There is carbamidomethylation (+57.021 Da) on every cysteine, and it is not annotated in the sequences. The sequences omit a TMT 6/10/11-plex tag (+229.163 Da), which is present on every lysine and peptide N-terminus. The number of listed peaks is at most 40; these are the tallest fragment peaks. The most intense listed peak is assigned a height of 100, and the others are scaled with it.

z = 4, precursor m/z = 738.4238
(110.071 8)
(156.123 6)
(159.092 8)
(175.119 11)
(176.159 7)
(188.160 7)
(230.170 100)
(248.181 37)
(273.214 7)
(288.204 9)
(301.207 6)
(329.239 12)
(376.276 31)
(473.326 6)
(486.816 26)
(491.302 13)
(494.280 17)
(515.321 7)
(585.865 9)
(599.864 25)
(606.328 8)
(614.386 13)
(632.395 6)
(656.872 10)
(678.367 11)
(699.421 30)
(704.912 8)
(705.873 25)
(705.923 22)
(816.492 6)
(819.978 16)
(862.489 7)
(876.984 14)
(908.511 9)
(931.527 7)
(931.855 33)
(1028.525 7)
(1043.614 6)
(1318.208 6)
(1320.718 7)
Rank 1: AGISGKPEPTIEWYKDDK (fairly confident, 90%)
Modifications: only the fixed ones
Matched intensity: 44%
Bond coverage: 7 of 17
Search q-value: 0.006
Taxon: Mus musculus
Precursor neutral mass: 2949.666 Da
Peak labels:
(110.071 8) "none"
(156.123 6) "none"
(159.092 8) "imm. W"
(175.119 11) "none"
(176.159 7) "none"
(188.160 7) "none"
(230.170 100) "intact tag"
(248.181 37) "none"
(273.214 7) "a1"
(288.204 9) "none"
(301.207 6) "b1"
(329.239 12) "none"
(376.276 31) "y1"
(473.326 6) "none"
(486.816 26) "b6 2+"
(491.302 13) "y2"
(494.280 17) "none"
(515.321 7) "none"
(585.865 9) "none"
(599.864 25) "b8 2+"
(606.328 8) "y3"
(614.386 13) "none"
(632.395 6) "none"
(656.872 10) "y6 2+"
(678.367 11) "none"
(699.421 30) "none"
(704.912 8) "none"
(705.873 25) "none"
(705.923 22) "none"
(816.492 6) "none"
(819.978 16) "b12 2+"
(862.489 7) "none"
(876.984 14) "y10 2+"
(908.511 9) "none"
(931.527 7) "none"
(931.855 33) "none"
(1028.525 7) "none"
(1043.614 6) "none"
(1318.208 6) "none"
(1320.718 7) "none"

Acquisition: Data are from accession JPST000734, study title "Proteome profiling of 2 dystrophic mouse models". The analysed material came from Mus musculus. Sample conditions: strain: C57BL/6 background; material: tibialis anterior muscle; health: mixed: healthy and Duchenne muscular dystrophy models; time: 80 weeks of age; multiplexed genotypes: wild type, mdx, mdx52 (3 mice each). enzyme=trypsin. Mass spectrometer Q Exactive, fragmentation HCD.